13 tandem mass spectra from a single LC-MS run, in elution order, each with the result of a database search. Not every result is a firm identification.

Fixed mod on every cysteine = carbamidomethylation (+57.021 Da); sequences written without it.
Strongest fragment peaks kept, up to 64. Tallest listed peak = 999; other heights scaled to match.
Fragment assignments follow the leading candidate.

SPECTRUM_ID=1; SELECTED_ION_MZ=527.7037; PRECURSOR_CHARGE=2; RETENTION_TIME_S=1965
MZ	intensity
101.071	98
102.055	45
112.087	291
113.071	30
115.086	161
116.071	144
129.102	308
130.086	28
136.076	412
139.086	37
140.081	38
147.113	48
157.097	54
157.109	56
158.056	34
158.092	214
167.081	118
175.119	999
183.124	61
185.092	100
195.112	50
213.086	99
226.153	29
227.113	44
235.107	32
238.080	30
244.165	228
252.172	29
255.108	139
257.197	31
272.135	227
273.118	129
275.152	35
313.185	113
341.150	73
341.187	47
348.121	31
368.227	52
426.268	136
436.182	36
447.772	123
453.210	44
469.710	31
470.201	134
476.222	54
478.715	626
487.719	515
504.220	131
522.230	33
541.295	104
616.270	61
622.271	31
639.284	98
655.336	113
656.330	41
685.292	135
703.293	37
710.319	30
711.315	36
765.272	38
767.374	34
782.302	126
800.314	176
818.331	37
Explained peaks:
- 112.087: imm. R-NH3
- 136.076: imm. Y
- 157.109: y1-H2O
- 158.092: y1-NH3
- 175.119: y1
- 255.108: b2-NH3
- 272.135: b2
- 273.118: y2-NH3
- 436.182: y3-NH3
- 453.210: y3
- 478.715: precursor-H3PO4^2
- 504.220: b4-H3PO4
- 616.270: y4
- 685.292: y5-H3PO4
- 765.272: b5
- 782.302: b6-H3PO4
- 800.314: y6-H3PO4
Interpretation: RDS(ph)YYDR (confidence 99%)
Calculated mass: 1053.3917 Da | Error: +1.1 ppm | Cleavages seen: 5 of 6 | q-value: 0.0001 | Species: Homo sapiens

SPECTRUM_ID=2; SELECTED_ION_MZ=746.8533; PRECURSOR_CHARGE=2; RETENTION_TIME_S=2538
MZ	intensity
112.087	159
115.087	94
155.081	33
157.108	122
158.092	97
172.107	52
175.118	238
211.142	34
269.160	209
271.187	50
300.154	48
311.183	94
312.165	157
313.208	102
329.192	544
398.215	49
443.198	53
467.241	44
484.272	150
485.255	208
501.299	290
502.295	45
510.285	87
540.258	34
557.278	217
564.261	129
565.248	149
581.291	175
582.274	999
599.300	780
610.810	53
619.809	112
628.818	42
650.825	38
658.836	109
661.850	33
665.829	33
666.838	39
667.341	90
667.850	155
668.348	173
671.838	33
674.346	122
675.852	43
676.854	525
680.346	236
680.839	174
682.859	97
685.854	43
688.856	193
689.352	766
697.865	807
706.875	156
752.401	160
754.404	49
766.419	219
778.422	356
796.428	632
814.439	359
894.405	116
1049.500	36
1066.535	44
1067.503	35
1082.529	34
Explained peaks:
- 112.087: imm. R-NH3
- 155.081: PG internal
- 157.108: y1-H2O
- 158.092: y1-NH3
- 175.118: y1
- 211.142: PL internal
- 311.183: y3-H2O
- 312.165: y3-NH3
- 313.208: b2
- 329.192: y3
- 398.215: y4-H3PO4
- 443.198: RGND internal
- 484.272: b4
- 581.291: b5-H2O
- 582.274: b5-NH3
- 599.300: b5
- 610.810: b12-H3PO4^2
- 619.809: y12-H3PO4^2
- 697.865: precursor-H3PO4^2
- 796.428: y8-H3PO4
- 894.405: y8
- 1066.535: b10-H3PO4
Interpretation: RRGNDPLTSS(ph)PGR (confidence 95%)
Calculated mass: 1491.6944 Da | Error: -1.5 ppm | Cleavages seen: 5 of 12 | Species: Homo sapiens

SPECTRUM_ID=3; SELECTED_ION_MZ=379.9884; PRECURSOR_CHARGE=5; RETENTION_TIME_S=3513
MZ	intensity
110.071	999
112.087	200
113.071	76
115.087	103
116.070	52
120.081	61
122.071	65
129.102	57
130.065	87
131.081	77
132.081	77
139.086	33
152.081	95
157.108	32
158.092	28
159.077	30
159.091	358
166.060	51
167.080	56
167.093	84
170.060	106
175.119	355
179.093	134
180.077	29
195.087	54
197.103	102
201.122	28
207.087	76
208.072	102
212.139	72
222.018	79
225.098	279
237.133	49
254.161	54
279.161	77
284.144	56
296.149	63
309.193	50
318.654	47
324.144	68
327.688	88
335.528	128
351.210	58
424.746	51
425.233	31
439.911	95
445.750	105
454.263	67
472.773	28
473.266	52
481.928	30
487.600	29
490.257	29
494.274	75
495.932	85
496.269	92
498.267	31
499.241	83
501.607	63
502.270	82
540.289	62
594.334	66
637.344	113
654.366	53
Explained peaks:
- 110.071: imm. H
- 112.087: imm. R-NH3
- 131.081: a2
- 157.108: y1-H2O
- 158.092: y1-NH3
- 159.077: b2
- 159.091: imm. W
- 175.119: y1
- 197.103: SH-CO internal
- 207.087: SH-H2O internal
- 225.098: SH internal
- 254.161: PR internal
- 279.161: y4^2
- 296.149: HW-CO internal
- 324.144: HW internal
- 327.688: y5^2
- 335.528: y8^3
- 351.210: PPR internal
- 445.750: y7-NH3^2
- 454.263: y7^2
- 494.274: y8-NH3^2
- 540.289: y4-NH3
- 637.344: y5-NH3
- 654.366: y5
Interpretation: ASHWS(ph)RSPPRPPRER (confidence 35%); else ASHWSRS(ph)PPRPPRER (confidence 30%); else AS(ph)HWSRSPPRPPRER (confidence 20%)

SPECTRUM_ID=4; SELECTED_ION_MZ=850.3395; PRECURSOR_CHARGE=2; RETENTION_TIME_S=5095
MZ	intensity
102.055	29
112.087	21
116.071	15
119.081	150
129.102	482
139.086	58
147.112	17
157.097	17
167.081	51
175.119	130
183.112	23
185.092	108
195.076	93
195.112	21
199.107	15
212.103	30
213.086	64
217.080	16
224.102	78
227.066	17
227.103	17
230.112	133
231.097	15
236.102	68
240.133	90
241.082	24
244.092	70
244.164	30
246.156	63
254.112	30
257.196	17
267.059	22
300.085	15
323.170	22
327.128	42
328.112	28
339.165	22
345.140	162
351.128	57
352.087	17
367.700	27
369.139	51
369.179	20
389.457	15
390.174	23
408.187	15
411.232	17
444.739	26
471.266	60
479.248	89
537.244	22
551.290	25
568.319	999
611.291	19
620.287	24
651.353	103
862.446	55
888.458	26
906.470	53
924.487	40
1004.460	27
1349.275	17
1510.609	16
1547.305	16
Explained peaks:
- 112.087: imm. R-NH3
- 157.097: PS-CO internal
- 167.081: PS-H2O internal
- 175.119: y1
- 185.092: PS internal
- 195.112: PP internal
- 212.103: b2-H2O
- 213.086: b2-NH3
- 230.112: b2
- 244.092: QD internal
- 246.156: y2
- 323.170: PPQ internal
- 327.128: b3-H2O
- 328.112: b3-NH3
- 345.140: b3
- 352.087: PSS(ph) internal
- 471.266: y4
- 537.244: y10-H3PO4^2
- 551.290: y5-NH3
- 568.319: y5
- 651.353: y6-H3PO4
- 906.470: y9-H3PO4
- 1004.460: y9
Interpretation: TQDPSS(ph)PGTT(ph)PPQAR (confidence 90%)
Calculated mass: 1698.6652 Da | Error: -0.4 ppm | Cleavages seen: 7 of 14 | Species: Homo sapiens

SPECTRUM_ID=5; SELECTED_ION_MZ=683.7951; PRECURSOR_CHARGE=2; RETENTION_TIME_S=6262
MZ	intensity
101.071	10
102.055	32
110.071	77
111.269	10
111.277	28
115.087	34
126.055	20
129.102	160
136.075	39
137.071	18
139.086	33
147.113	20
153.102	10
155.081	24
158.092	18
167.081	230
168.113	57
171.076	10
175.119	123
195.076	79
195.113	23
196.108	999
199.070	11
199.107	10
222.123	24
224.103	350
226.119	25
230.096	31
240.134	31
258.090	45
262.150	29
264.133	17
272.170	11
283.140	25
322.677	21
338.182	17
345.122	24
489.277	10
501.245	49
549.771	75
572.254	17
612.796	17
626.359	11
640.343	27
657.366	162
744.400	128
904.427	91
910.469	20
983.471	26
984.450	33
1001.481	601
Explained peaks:
- 158.092: y1-NH3
- 171.076: b2-H3PO4
- 175.119: y1
- 262.150: y2
- 283.140: PAN internal
- 345.122: PCS internal
- 489.277: y4
- 501.245: y9^2
- 549.771: y10^2
- 640.343: y6-NH3
- 657.366: y6
- 744.400: y7
- 904.427: y8
- 983.471: y9-H2O
- 984.450: y9-NH3
- 1001.481: y9
Interpretation: TS(ph)PPCSPANLSR (confidence 95%)
Calculated mass: 1365.5748 Da | Error: +0.6 ppm | Cleavages seen: 8 of 11 | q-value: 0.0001 | Species: Homo sapiens

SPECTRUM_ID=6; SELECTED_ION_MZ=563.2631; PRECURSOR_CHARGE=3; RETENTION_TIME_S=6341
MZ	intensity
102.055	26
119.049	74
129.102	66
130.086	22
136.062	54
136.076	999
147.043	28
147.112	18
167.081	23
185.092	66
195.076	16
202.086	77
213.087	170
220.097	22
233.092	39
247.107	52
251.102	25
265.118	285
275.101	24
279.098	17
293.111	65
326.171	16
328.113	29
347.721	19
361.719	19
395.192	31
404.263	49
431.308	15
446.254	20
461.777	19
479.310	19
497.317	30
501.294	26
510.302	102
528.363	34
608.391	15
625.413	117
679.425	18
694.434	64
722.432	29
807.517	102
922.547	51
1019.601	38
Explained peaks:
- 102.055: imm. E
- 129.102: y1-H2O
- 130.086: y1-NH3
- 136.076: imm. Y
- 147.112: y1
- 185.092: DP-CO internal
- 213.087: DP internal
- 251.102: YD-CO internal
- 265.118: a2
- 275.101: b2-H2O
- 279.098: YD internal
- 293.111: b2
- 326.171: PDI internal
- 328.113: DPD internal
- 347.721: y6-H3PO4^2
- 404.263: y7-H3PO4^2
- 431.308: y3
- 461.777: y8-H3PO4^2
- 479.310: PPRK internal
- 510.302: y9-H3PO4^2
- 528.363: y4
- 608.391: y5-NH3
- 625.413: y5
- 694.434: y6-H3PO4
- 807.517: y7-H3PO4
- 922.547: y8-H3PO4
- 1019.601: y9-H3PO4
Interpretation: YEYDPDIS(ph)PPRKK (confidence 99%)
Calculated mass: 1686.7655 Da | Error: +1.2 ppm | Cleavages seen: 5 of 12 | Species: Homo sapiens

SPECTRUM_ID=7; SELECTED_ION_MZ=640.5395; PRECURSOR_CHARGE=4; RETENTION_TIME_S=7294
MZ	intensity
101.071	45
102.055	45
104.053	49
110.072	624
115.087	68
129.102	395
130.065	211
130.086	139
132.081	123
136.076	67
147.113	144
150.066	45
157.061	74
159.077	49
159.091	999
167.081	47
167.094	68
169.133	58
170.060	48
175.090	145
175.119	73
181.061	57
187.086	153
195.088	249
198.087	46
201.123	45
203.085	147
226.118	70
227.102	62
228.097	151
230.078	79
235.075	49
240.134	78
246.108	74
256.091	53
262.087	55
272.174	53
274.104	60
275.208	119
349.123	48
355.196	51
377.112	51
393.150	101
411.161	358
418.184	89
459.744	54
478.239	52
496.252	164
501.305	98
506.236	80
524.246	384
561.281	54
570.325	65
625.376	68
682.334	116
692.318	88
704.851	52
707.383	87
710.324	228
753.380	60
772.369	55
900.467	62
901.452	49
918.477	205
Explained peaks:
- 102.055: imm. E
- 104.053: imm. M
- 110.072: imm. H
- 129.102: y1-H2O
- 130.086: y1-NH3
- 147.113: y1
- 159.077: GT internal
- 159.091: imm. W
- 167.094: a2
- 195.088: b2
- 227.102: PE internal
- 228.097: SSA-H2O internal
- 230.078: DN internal
- 235.075: M(ox)S internal
- 246.108: SSA internal
- 256.091: GTD-H2O internal
- 262.087: NM(ox) internal
- 274.104: GTD internal
- 275.208: y2
- 355.196: PEK internal
- 377.112: DNM(ox) internal
- 393.150: b4-H2O
- 411.161: b4
- 459.744: y8-H3PO4^2
- 496.252: a5
- 501.305: y4
- 506.236: b5-H2O
- 524.246: b5
- 570.325: y5-H3PO4
- 682.334: a6
- 692.318: b6-H2O
- 707.383: y6-H3PO4
- 710.324: b6
- 918.477: y8-H3PO4
Interpretation: HGTDLWIDNM(ox)SSAVPNHS(ph)PEKK (confidence 90%)
Calculated mass: 2558.1261 Da | Error: +1.1 ppm | Cleavages seen: 7 of 21 | Species: Homo sapiens

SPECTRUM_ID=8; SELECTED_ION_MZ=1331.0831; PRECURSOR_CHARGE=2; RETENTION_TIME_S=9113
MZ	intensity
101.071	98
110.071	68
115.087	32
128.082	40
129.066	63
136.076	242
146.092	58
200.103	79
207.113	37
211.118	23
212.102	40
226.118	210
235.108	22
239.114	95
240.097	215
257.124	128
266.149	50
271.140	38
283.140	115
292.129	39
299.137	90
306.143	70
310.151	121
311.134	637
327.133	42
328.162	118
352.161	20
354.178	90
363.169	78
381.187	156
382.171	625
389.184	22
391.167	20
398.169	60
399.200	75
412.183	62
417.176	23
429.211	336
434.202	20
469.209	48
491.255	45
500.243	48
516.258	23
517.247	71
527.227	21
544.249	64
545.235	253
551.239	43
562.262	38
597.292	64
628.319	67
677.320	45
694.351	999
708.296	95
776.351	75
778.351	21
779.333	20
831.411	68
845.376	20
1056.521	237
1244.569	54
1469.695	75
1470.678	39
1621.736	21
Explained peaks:
- 101.071: a1
- 110.071: imm. H
- 129.066: y1-H2O
- 136.076: imm. Y
- 200.103: QA internal
- 207.113: AY-CO internal
- 226.118: PQ internal
- 235.108: AY internal
- 239.114: b2-H2O
- 240.097: b2-NH3
- 257.124: b2
- 266.149: PPA internal
- 271.140: QAA internal
- 283.140: PQG internal
- 299.137: YY-CO internal
- 306.143: AAY internal
- 310.151: b3-H2O
- 311.134: b3-NH3
- 327.133: YY internal
- 328.162: b3
- 354.178: APQG internal
- 363.169: YAQ internal
- 381.187: b4-H2O
- 382.171: b4-NH3
- 398.169: AYY internal
- 399.200: b4
- 412.183: y4-NH3
- 429.211: y4
- 434.202: QAAY internal
- 469.209: AAYY internal
- 500.243: y5
- 544.249: b5-H2O
- 545.235: b5-NH3
- 562.262: b5
- 597.292: y6
- 628.319: PQHPPA internal
- 677.320: y7-NH3
- 694.351: y7
- 708.296: b6-NH3
- 778.351: b7-H2O
- 779.333: b7-NH3
- 831.411: y8
- 1056.521: y10
- 1244.569: y12
- 1469.695: y14
Interpretation: QQAAYYAQTS(ph)PQGMPQHPPAPQGQ (confidence 80%); else QQAAYYAQT(ph)SPQGMPQHPPAPQGQ (confidence 15%)
Species: Homo sapiens

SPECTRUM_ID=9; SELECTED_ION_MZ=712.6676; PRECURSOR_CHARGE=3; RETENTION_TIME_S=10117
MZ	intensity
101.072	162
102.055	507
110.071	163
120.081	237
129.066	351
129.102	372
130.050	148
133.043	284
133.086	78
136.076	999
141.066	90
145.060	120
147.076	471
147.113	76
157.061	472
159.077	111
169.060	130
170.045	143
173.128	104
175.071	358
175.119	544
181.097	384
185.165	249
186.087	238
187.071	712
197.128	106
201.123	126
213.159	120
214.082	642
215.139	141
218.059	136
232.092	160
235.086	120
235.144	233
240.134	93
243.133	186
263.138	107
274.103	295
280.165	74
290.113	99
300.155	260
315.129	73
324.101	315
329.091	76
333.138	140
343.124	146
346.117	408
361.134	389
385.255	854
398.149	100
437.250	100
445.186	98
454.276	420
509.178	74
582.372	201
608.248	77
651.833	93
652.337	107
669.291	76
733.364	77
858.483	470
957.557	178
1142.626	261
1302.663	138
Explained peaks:
- 101.072: imm. Q
- 102.055: imm. E
- 120.081: imm. F
- 133.043: imm. C(cam)
- 136.076: imm. Y
- 145.060: SG internal
- 147.076: a2
- 157.061: b2-H2O
- 159.077: GE-CO internal
- 169.060: GE-H2O internal
- 175.071: b2
- 175.119: y1
- 185.165: IV-CO internal
- 186.087: GQ internal
- 187.071: GE internal
- 213.159: IV internal
- 214.082: b3-H2O
- 215.139: EI-CO internal
- 218.059: CG internal
- 232.092: b3
- 235.144: VY-CO internal
- 243.133: EI internal
- 263.138: VY internal
- 274.103: SGE internal
- 300.155: GEI internal
- 324.101: YC internal
- 333.138: a4
- 343.124: b4-H2O
- 346.117: CGQ internal
- 361.134: b4
- 385.255: y3
- 445.186: CGQV internal
- 454.276: y4-H3PO4
- 509.178: YCGQ internal
- 582.372: y5-H3PO4
- 651.833: y11-H3PO4^2
- 652.337: y11-H3PO4^2 iso1
- 733.364: y12-H3PO4^2
- 858.483: y7-H3PO4
- 957.557: y8-H3PO4
- 1142.626: y10-H3PO4
- 1302.663: y11-H3PO4
Interpretation: SSGEIVYCGQVFEKS(ph)PLR (confidence 99%)
Calculated mass: 2134.9759 Da | Error: +2.4 ppm | Cleavages seen: 5 of 17 | Species: Homo sapiens

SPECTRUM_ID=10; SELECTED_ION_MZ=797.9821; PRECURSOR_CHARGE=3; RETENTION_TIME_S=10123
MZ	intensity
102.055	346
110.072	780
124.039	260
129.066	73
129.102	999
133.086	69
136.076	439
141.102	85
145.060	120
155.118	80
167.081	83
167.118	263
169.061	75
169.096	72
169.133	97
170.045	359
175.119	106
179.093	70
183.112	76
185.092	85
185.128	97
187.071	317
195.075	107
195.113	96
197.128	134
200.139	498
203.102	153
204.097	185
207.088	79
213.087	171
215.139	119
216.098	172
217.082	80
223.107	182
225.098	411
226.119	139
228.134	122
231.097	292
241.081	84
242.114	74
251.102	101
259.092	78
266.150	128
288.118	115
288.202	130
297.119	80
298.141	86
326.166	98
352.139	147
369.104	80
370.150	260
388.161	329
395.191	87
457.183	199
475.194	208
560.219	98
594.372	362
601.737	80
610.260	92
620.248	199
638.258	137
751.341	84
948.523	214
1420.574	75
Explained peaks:
- 102.055: imm. E
- 110.072: imm. H
- 136.076: imm. Y
- 187.071: y2-NH3
- 204.097: y2
- 223.107: a2
- 251.102: b2
- 288.118: y3-NH3
- 370.150: b3-H2O
- 388.161: b3
- 457.183: b4-H2O
- 475.194: b4
- 610.260: a5
- 620.248: b5-H2O
- 638.258: b5
- 751.341: b6
Interpretation: YSHSYLS(ph)DSDT(ph)EAKLTETNA (confidence 15%); else YSHSYLS(ph)DS(ph)DTEAKLTETNA (confidence 15%); else YSHSYLS(ph)DSDTEAKLT(ph)ETNA (confidence 15%); else YSHSYLSDS(ph)DTEAKLT(ph)ETNA (confidence 10%)

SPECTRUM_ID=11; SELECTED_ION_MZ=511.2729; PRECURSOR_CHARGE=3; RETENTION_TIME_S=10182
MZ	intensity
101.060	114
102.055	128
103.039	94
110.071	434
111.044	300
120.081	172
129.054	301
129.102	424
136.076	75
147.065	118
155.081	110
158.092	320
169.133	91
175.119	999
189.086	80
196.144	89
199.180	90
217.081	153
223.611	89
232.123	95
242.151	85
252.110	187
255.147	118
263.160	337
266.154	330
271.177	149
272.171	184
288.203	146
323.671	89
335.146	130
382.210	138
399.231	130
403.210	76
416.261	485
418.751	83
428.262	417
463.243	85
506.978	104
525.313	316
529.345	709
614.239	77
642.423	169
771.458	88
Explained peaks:
- 102.055: imm. E
- 110.071: imm. H
- 158.092: y1-NH3
- 175.119: y1
- 189.086: SE-CO internal
- 217.081: SE internal
- 232.123: b4-H3PO4^2
- 242.151: LQ internal
- 252.110: NH internal
- 271.177: y2-NH3
- 288.203: y2
- 399.231: y3-NH3
- 416.261: y3
- 463.243: b4-H3PO4
- 529.345: y4
- 642.423: y5
Interpretation: KNHT(ph)LSELLQLR (confidence 75%); else KNHTLS(ph)ELLQLR (confidence 20%)
Species: Homo sapiens

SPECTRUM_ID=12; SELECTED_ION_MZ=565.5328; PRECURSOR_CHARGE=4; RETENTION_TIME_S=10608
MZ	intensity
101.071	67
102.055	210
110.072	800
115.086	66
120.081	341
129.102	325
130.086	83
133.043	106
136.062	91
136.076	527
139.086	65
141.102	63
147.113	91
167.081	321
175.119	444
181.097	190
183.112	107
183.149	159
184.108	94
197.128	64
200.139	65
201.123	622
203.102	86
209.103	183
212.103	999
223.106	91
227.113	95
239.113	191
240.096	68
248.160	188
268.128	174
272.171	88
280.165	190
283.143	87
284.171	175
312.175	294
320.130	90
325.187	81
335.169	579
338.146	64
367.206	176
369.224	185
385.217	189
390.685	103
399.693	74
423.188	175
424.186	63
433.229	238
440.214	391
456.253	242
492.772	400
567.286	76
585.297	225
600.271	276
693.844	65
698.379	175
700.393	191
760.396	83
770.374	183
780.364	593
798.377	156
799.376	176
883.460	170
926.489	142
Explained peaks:
- 102.055: imm. E
- 110.072: imm. H
- 129.102: y1-H2O
- 130.086: y1-NH3
- 147.113: y1
- 184.108: y3-H2O^2
- 227.113: b2-NH3
- 248.160: y2
- 325.187: IPN internal
- 338.146: EAH internal
- 367.206: y3-H2O
- 385.217: y3
- 399.693: b8-H3PO4^2
- 440.214: PNLD internal
- 456.253: y4
- 567.286: y5-H2O
- 585.297: y5
- 600.271: b6-H3PO4
- 698.379: y6
- 798.377: b8-H3PO4
- 926.489: y8
Interpretation: SRESAS(ph)PTIPNLDLLEAHTK (confidence 70%); else SRES(ph)ASPTIPNLDLLEAHTK (confidence 15%); else S(ph)RESASPTIPNLDLLEAHTK (confidence 5%)
Species: Homo sapiens

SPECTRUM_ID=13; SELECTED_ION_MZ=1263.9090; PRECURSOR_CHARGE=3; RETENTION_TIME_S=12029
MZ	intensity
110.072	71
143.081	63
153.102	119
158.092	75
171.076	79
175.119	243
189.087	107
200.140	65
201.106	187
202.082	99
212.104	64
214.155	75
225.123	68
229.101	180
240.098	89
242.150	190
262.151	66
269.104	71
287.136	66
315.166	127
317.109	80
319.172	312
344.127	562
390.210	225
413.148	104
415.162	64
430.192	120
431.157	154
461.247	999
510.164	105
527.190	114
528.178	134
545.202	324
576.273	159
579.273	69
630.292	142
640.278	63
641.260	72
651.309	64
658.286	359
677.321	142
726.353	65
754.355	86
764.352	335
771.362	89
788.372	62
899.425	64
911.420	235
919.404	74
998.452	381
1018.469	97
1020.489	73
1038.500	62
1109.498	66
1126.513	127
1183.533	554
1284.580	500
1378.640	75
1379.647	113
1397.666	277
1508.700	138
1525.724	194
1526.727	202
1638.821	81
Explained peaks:
- 110.072: imm. H
- 143.081: AA internal
- 158.092: y1-NH3
- 171.076: b2-H2O
- 175.119: y1
- 189.087: b2
- 201.106: PM-CO internal
- 202.082: SN internal
- 212.104: PN internal
- 214.155: IQ-CO internal
- 229.101: PM internal
- 242.150: IQ internal
- 262.151: y2
- 269.104: HM internal
- 287.136: TGQ internal
- 315.166: SNL internal
- 317.109: DSN internal
- 319.172: y3
- 344.127: PMD internal
- 390.210: y4
- 415.162: APMD internal
- 430.192: DSNL internal
- 431.157: PMDS internal
- 461.247: y5
- 545.202: PMDSN internal
- 576.273: y6
- 579.273: PNVHM internal
- 658.286: PMDSNL internal
- 677.321: y7
- 754.355: y15-H2O^2
- 764.352: y8
- 911.420: y9
- 998.452: y10
- 1126.513: y11
- 1183.533: y12
- 1284.580: y13
- 1379.647: y14-H2O
- 1397.666: y14
- 1508.700: y15-NH3
- 1525.724: y15
- 1526.727: y15 iso1
- 1638.821: y16
Interpretation: STST(ph)PNVHMVSTTAPMDSNLIQLTGQSFSTDAAGSR (confidence 40%); else STSTPNVHMVS(ph)TTAPMDSNLIQLTGQSFSTDAAGSR (confidence 15%); else STS(ph)TPNVHMVSTTAPMDSNLIQLTGQSFSTDAAGSR (confidence 15%); else STSTPNVHMVSTT(ph)APMDSNLIQLTGQSFSTDAAGSR (confidence 5%)

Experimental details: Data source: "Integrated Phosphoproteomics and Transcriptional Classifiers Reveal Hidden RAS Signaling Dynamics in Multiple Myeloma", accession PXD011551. The sample derives from Homo sapiens. Sample conditions: health: multiple myeloma; strain: MM.1S; extract: phosphopeptide enrichment (Fe3+-IMAC). Protein cleavage by trypsin. Setup: Q Exactive Plus, HCD.